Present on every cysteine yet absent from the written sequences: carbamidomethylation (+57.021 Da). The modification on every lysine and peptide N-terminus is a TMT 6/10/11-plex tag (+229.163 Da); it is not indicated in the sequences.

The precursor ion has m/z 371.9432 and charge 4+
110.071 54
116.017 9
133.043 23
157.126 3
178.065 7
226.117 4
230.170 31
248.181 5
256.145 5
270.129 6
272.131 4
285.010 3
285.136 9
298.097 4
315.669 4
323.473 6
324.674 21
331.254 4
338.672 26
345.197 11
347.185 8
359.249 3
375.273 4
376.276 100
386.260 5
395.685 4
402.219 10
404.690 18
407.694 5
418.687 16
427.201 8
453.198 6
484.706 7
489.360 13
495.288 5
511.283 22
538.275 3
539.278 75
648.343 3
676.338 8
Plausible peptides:
* DGHHCCLK	secure, 99%
Modified residues: only the fixed ones
Elemental formula: C56[13C]8H103N17[15N]2O17S2
Monoisotopic mass: 1483.7430 Da
Share of listed intensity explained: 72%
Taxon: Homo sapiens
Precursor neutral mass: 1483.744 Da
Peak annotations:
376.276  y1
489.360  y2
345.197  b1
402.219  b2
539.278  b3
676.338  b4
338.672  b4²⁺
226.117  b4³⁺
418.687  b5²⁺
359.249  y1-NH3
511.283  a3
648.343  a4
298.097  int. HC
110.071  Imm-H
133.043  Imm-C(cam)
230.170  whole tag

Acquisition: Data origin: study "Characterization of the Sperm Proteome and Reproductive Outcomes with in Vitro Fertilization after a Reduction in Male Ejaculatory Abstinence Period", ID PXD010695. The sample was sourced from Homo sapiens. Conditions of this sample: material: sperm from semen; clinical group: normal. The peptides result from digestion with trypsin. Instrument: Orbitrap Fusion, HCD.